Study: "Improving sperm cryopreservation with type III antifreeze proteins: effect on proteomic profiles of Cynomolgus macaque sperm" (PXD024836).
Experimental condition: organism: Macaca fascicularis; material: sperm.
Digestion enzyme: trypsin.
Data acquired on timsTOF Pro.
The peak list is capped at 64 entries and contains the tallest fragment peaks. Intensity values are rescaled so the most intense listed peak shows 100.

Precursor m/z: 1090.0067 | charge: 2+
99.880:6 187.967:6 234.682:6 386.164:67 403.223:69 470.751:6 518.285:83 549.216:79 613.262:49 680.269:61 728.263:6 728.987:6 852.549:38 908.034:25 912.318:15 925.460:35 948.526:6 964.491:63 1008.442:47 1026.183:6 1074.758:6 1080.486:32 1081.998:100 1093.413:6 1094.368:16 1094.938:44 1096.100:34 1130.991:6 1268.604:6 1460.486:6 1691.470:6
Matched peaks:
  403.223 y3 +VER
  386.164 b3 +QQE
  1008.442 b8
  613.262 b5-17
Assignment: QQEIMYSQDFHIQQVER - 0.60